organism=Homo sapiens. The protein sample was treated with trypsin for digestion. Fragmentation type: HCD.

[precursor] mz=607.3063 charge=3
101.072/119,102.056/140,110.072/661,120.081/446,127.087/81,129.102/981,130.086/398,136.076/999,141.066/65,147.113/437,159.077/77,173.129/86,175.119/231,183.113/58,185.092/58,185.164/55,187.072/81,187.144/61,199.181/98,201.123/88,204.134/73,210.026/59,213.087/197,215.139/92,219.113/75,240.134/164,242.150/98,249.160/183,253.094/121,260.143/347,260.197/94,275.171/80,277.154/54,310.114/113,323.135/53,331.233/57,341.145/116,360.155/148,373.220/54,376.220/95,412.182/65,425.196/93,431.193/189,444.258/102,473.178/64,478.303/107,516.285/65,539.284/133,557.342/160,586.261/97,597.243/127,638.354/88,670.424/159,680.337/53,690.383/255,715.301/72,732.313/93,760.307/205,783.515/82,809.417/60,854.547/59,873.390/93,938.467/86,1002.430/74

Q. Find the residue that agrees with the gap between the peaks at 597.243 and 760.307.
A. gap=163.064; residue=tyrosine (Y); residue mass=163.063

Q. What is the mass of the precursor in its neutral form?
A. 1818.897 Da, from (m/z − 1.00728) × 3.

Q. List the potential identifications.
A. [+43.0058]-MIHGDYIEKPDFALK
P(correct): 0.99

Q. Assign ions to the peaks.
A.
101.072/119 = unknown,102.056/140 = E immonium,110.072/661 = H immonium,120.081/446 = F immonium,127.087/81 = unknown,129.102/981 = y1-H2O,130.086/398 = y1-NH3,136.076/999 = Y immonium,141.066/65 = unknown,147.113/437 = y1,159.077/77 = unknown,173.129/86 = unknown,175.119/231 = unknown,183.113/58 = unknown,185.092/58 = int(PD-CO),185.164/55 = unknown,187.072/81 = unknown,187.144/61 = unknown,199.181/98 = unknown,201.123/88 = unknown,204.134/73 = unknown,210.026/59 = unknown,213.087/197 = int(PD),215.139/92 = unknown,219.113/75 = int(FA),240.134/164 = unknown,242.150/98 = unknown,249.160/183 = int(YI-CO),253.094/121 = unknown,260.143/347 = a2,260.197/94 = y2,275.171/80 = unknown,277.154/54 = int(YI),310.114/113 = int(HGD),323.135/53 = unknown,331.233/57 = y3,341.145/116 = unknown,360.155/148 = int(PDF),373.220/54 = unknown,376.220/95 = unknown,412.182/65 = unknown,425.196/93 = b3,431.193/189 = int(PDFA),444.258/102 = unknown,473.178/64 = int(HGDY),478.303/107 = y4,516.285/65 = unknown,539.284/133 = unknown,557.342/160 = unknown,586.261/97 = unknown,597.243/127 = b5,638.354/88 = unknown,670.424/159 = unknown,680.337/53 = unknown,690.383/255 = y6,715.301/72 = unknown,732.313/93 = a6,760.307/205 = b6,783.515/82 = unknown,809.417/60 = unknown,854.547/59 = unknown,873.390/93 = b7,938.467/86 = unknown,1002.430/74 = b8